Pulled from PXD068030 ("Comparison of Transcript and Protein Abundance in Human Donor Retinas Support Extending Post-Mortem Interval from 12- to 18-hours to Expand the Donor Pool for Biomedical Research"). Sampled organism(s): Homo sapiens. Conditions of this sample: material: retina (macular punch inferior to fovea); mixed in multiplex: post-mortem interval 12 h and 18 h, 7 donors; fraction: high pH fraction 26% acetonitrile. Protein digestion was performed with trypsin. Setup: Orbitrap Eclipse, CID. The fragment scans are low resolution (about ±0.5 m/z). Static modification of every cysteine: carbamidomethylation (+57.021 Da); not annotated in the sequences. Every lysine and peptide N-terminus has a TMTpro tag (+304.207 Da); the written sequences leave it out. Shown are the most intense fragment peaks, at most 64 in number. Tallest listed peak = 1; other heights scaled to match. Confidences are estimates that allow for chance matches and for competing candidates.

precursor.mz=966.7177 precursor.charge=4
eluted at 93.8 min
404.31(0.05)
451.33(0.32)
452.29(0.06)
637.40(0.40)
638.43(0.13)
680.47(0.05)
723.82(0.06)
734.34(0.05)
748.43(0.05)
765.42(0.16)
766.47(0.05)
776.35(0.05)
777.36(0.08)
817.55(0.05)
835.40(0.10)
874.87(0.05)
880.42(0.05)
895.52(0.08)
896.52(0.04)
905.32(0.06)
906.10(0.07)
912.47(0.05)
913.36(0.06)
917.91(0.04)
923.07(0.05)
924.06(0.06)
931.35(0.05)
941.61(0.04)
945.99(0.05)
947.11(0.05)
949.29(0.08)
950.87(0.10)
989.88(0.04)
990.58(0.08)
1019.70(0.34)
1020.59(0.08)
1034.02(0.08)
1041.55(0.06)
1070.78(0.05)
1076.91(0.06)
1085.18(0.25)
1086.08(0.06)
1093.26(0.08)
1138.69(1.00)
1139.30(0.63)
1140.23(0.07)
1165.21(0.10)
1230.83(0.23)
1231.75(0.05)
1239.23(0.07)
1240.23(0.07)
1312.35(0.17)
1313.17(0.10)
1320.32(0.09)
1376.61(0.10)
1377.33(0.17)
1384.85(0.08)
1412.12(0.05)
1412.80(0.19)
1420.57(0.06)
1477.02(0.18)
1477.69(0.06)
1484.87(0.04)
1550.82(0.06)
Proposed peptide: VPDITECKEEDIMCMYEAEM[+15.9949]QWK
ID confidence: high
Modifications: oxidation on M20
Elemental formula: C148[13C]21H266N32[15N]6O53S5
Calculated monoisotopic mass: 3862.8418 Da
Mass error: -0.0 ppm
Cleavages seen: 12 of 22
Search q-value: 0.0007
Source protein: NADH dehydrogenase [ubiquinone] 1 beta subcomplex subunit 10 (NDUFB10, O96000)
Organism: Homo sapiens
What each peak is: b(1) = 404.31, y(1) = 451.33, y(1) isotope = 452.29, y(2) = 637.40, y(2) isotope = 638.43, y(3)-NH3 = 748.43, y(3) = 765.42, y(3) isotope = 766.47, y(4)-NH3 = 895.52, y(4)-NH3 isotope = 896.52, y(4) = 912.47, b(6)-H2O = 941.61, b(12)^2 = 1019.70, y(5) = 1041.55, b(13)^2 = 1085.18, b(14)^2 = 1165.21, b(15)^2 = 1230.83, b(16)^2 = 1312.35, b(17)^2 = 1376.61, b(18)^2 = 1412.12, b(19)^2 = 1477.02